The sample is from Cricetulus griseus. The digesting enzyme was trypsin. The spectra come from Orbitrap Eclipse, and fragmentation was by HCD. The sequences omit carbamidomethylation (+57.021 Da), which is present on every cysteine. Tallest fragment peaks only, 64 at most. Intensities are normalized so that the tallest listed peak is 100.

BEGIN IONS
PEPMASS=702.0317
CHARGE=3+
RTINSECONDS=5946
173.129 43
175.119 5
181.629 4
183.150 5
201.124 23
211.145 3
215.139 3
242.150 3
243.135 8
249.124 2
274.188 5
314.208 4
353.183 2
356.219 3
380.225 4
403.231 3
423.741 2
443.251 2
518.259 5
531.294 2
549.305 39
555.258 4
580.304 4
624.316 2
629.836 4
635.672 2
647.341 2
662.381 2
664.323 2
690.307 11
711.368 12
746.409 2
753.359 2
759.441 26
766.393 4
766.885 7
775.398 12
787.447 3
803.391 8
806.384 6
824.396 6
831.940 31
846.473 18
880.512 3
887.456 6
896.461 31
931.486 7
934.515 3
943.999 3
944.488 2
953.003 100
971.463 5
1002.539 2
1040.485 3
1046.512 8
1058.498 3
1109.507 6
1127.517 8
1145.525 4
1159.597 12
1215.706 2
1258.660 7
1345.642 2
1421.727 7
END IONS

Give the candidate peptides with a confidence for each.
{"EFPHLEAFSSLSPIPGFTK": "99%"}

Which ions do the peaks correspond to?
249.124: a2, 380.225: y7++, 423.741: y8++, 531.294: y5-H2O, 549.305: y5, 624.316: b5, 664.323: b12-H2O++, 753.359: b6, 759.441: y7, 806.384: b7-H2O, 824.396: b7, 846.473: y8, 971.463: b8, 1040.485: b9-H2O, 1058.498: b9, 1127.517: b10-H2O, 1145.525: b10, 1345.642: b12
Probably mixed in: TVLELQYVLDKLGDDEVR (3+, m/z 702.38): 175.119: y1, 201.124: b2, 274.188: y2, 314.208: b3, 403.231: y3, 443.251: b4, 518.259: y4, 690.307: y6, 803.391: y7, 931.486: y8, 1046.512: y9, 1159.597: y10, 1258.660: y11, 1421.727: y12